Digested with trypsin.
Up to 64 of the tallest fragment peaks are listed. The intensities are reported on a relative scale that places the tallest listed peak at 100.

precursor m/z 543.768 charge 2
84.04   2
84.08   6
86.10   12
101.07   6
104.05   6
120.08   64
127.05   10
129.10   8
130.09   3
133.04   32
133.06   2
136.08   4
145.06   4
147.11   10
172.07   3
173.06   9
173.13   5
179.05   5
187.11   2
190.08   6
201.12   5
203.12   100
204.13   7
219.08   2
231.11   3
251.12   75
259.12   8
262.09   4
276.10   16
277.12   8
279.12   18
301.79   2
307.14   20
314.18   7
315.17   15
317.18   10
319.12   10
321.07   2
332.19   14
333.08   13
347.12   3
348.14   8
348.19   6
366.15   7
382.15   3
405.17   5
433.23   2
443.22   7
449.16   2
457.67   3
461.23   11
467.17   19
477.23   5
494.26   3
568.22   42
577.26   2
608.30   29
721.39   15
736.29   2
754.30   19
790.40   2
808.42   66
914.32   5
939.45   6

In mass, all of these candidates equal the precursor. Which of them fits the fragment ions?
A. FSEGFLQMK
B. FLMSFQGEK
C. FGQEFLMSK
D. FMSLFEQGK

D. Matches (b and y ions) = 2 for A, 4 for B, 2 for C and 10 for D.

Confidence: confident, 99%
Interpreted peaks: 147.11 y1; 204.13 y2; 332.19 y3; 461.23 y4; 608.30 y5; 721.39 y6; 808.42 y7; 939.45 y8; 279.12 b2; 366.15 b3; 129.10 y1-18; 130.09 y1-17; 187.11 y2-17; 314.18 y3-18; 315.17 y3-17; 443.22 y4-18; 790.40 y7-18; 348.14 b3-18; 251.12 a2; 173.13 internal-SL-28; 201.12 internal-SL; 219.08 internal-MS; 277.12 internal-FE; 348.19 internal-SLF; 405.17 internal-FEQ; 84.04 imm. E-18; 84.08 imm. K-17; 86.10 imm. L/I; 101.07 imm. Q; 104.05 imm. M; 120.08 imm. F